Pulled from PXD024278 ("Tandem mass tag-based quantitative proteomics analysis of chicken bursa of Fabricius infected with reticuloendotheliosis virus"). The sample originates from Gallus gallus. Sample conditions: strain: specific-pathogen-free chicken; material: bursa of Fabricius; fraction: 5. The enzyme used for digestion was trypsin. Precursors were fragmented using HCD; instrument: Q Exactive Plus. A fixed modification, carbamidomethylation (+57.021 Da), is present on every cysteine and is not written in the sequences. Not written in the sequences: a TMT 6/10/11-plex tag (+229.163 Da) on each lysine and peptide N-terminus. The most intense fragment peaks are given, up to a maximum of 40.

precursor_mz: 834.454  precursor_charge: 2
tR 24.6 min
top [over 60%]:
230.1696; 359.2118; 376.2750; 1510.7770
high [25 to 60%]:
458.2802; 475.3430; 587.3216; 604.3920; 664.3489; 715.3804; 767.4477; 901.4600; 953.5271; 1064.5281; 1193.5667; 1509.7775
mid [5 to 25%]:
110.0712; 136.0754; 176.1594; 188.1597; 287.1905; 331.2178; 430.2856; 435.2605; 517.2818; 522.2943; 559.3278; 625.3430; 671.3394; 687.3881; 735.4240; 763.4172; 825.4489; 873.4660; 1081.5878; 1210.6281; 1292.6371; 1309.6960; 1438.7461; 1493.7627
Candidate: EVEQWYEVK, probability 99%
Modifications: only the fixed ones | Formula: C72[13C]8H120N14[15N]2O22 | Calculated monoisotopic mass: 1666.8972 Da | Explained intensity: 73% | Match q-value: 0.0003 | Source protein: IF rod domain-containing protein (LOC100857659, A0A8V0ZSK6) | Location: 283-291 | Precursor neutral mass: 1666.893 Da
Annotated peaks: intact tag at 230.1696, y1 at 376.2750, b1 at 359.2118, b4 at 715.3804, b3 at 587.3216, b7 at 1193.5667, y4 at 767.4477, y2 at 475.3430, b5 at 901.4600, y5 at 953.5271, b2 at 458.2802, b6 at 1064.5281, b8 at 1292.6371, a1 at 331.2178, precursor-18^2 at 825.4489, y8 at 1309.6960, y7 at 1210.6281, a2 at 430.2856, y6 at 1081.5878, a5 at 873.4660, a4 at 687.3881, a3 at 559.3278, immonium Y at 136.0754